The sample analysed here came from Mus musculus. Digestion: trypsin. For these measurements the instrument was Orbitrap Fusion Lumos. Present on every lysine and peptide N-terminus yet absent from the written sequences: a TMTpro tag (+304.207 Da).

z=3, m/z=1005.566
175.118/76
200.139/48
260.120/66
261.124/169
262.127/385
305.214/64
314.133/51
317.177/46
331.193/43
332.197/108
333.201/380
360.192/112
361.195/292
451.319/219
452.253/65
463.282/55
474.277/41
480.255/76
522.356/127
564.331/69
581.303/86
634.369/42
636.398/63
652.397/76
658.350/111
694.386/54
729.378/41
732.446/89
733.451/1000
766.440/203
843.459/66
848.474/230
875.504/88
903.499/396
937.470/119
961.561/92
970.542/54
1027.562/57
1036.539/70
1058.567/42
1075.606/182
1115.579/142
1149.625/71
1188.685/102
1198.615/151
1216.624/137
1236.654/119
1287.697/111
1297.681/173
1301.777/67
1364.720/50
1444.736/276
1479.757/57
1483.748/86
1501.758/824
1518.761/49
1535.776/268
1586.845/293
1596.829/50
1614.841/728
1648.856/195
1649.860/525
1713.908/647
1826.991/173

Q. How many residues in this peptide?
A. Number of residues: 22.

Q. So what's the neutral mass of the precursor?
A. Computed: 3013.676 Da. Method: (m/z − 1.00728) × 3.

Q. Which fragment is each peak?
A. {"y1 +K": 451.319, "y2 +A": 522.356, "y3 +N": 636.398, "y4 +P": 733.451, "y5 +D": 848.474, "y6 +I": 961.561, "y7 +N": 1075.606, "y8 +I": 1188.685, "y9 +L": 1301.777, "b3 +YAL": 652.397, "b4 +N": 766.440, "b5 +H": 903.499, "b5++": 452.253, "b7 +PD": 1115.579, "b8 +T": 1216.624, "b9++ +V": 658.350, "b10 +E": 1444.736, "b11 +G": 1501.758, "b12 +L": 1614.841, "b13 +V": 1713.908, "b14 +L": 1826.991, "b15++ +I": 970.542, "b16++ +N": 1027.562, "b8-H2O": 1198.615, "b9-H2O": 1297.681, "b11-H2O": 1483.748, "b12-H2O": 1596.829, "a5": 875.504, "a12": 1586.845, "int. PDT": 314.133, "cleaved tag": 305.214}

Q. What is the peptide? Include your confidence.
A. YALNHPDTVEGLVLINIDPNAK
Estimated probability: 0.99
Not ruled out: none

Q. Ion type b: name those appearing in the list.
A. b3, b4, b5, b7, b8, b9, b10, b11, b12, b13, b14, b15 and b16.

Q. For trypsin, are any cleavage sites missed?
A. None.

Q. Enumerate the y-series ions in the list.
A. y1, y2, y3, y4, y5, y6, y7, y8 and y9.